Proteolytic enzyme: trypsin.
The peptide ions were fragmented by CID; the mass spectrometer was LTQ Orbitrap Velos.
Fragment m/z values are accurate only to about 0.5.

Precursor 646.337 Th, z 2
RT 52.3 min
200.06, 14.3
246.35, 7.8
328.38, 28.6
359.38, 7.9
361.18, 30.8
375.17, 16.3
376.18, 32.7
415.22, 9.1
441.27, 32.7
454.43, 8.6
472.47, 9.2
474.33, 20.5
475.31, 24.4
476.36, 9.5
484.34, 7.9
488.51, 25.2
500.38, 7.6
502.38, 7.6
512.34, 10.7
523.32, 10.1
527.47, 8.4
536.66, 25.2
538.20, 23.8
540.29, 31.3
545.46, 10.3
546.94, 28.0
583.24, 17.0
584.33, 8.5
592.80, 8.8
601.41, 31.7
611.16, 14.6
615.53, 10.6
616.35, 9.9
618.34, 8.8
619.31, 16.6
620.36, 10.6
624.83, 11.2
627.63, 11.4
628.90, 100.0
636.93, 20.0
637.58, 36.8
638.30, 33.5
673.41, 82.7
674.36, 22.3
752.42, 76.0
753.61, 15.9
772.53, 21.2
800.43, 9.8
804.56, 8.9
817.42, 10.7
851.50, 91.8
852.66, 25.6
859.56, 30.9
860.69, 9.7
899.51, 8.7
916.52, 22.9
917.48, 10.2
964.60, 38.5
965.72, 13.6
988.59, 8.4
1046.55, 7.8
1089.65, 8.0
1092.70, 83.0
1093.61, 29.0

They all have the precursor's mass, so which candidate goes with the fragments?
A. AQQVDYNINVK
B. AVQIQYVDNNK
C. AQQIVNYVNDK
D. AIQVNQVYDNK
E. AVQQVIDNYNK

C

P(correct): 0.99
Ion assignments:
376.18 → y3
475.31 → y4
638.30 → y5
752.42 → y6
851.50 → y7
964.60 → y8
1092.70 → y9
546.94 → y9²⁺
611.16 → y10²⁺
200.06 → b2
441.27 → b4
540.29 → b5
817.42 → b7
916.52 → b8
359.38 → y3-NH3
523.32 → b5-NH3
800.43 → b7-NH3
899.51 → b8-NH3
512.34 → a5
637.58 → prec-H2O²⁺
476.36 → y4+i
753.61 → y6+i
852.66 → y7+i
917.48 → b8+i
965.72 → y8+i
1093.61 → y9+i